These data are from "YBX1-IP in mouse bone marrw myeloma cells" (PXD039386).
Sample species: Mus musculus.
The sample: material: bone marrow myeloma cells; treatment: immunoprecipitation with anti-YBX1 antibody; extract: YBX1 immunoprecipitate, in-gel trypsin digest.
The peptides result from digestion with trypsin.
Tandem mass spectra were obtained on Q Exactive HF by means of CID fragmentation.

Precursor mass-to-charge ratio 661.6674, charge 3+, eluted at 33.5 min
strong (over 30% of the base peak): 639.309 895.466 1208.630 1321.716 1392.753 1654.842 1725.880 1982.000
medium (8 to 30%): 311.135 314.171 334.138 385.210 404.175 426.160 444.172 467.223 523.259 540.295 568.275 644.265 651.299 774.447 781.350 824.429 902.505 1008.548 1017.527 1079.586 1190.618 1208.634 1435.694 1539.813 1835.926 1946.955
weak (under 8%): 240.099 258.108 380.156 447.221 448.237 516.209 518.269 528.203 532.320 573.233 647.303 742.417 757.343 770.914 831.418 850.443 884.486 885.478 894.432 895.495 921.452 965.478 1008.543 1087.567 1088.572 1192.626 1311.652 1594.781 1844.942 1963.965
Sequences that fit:
* EQADFAIEALAK[+57.0215]ATYER: uncertain, 45%
* EQADFALEALAK[+57.0215]ATYER: uncertain, 45%
What each peak is, taking the likeliest candidate: {"y11": 1321.716, "y12": 1392.753, "y15": 1725.880, "y7": 895.466, "y5": 639.309, "y10": 1208.630, "y14": 1654.842, "y13": 1539.813, "y6": 824.429, "b4-H2O": 426.160, "y9": 1079.586, "y8": 1008.548, "y4": 568.275, "b3-H2O": 311.135, "y9++": 540.295, "y16-H2O": 1835.926, "internal ADF": 334.138, "y10-H2O": 1190.618, "internal AIE": 314.171, "internal AIEA": 385.210, "b6-H2O": 644.265, "y3": 467.223, "b4": 444.172, "b15-H2O++": 831.418, "b5-H2O": 573.233, "b2-H2O": 240.099, "y7++": 448.237, "internal DFAI": 447.221, "b2": 258.108, "b7-H2O": 757.343}